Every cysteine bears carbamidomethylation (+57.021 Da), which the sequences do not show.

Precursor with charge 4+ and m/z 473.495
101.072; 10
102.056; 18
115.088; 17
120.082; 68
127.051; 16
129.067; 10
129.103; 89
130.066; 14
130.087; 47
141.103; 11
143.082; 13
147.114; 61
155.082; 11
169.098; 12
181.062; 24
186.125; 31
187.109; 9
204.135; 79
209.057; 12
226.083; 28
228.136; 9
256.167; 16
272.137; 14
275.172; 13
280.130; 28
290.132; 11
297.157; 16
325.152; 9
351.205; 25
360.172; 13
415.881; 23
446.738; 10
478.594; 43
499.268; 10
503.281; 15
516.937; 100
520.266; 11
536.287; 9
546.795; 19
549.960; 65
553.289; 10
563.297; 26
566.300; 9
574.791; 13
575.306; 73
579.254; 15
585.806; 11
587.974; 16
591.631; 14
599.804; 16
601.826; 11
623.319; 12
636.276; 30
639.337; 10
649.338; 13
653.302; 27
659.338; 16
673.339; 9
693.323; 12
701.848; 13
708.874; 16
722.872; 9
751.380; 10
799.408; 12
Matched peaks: 101.072 -> int(GA-CO) | 102.056 -> a1 | 120.082 -> imm F | 129.067 -> int(GA) | 129.103 -> y1-H2O | 130.087 -> y1-NH3 | 147.114 -> y1 | 186.125 -> y2-H2O | 187.109 -> y2-NH3 | 204.135 -> y2 | 226.083 -> b2-H2O | 272.137 -> int(DR) | 325.152 -> b3-H2O | 351.205 -> y3 | 360.172 -> y8-NH3^2 | 446.738 -> y9^2 | 478.594 -> y15^3 | 503.281 -> y10^2 | 516.937 -> y16^3 | 536.287 -> y6 | 546.795 -> y11^2 | 549.960 -> y17^3 | 566.300 -> y12-H2O^2 | 575.306 -> y12^2 | 587.974 -> y18^3 | 601.826 -> y13-H2O^2 | 639.337 -> y14^2 | 653.302 -> b6-H2O | 708.874 -> y15-NH3^2
Peptide: ENVDRGAGSIREAGGAFGK [high, 99%]
Mods: none
Calculated monoisotopic mass: 1889.9344 Da
Explained intensity: 65%
Species: Homo sapiens
Observed mass: 1889.951 Da
Order not shown by the fragments: G6-A7, R11-A13, G14-A16

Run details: The biological material was derived from Homo sapiens. Proteomic profiling of purified human hepatocytes and the HepG2 hepatoma cell line. Runs appear to include lysate (L) and trypsin-digest (T) preparations across several sample batches. The sample: method: Q Exactive, LC-MS/MS. These are HCD spectra.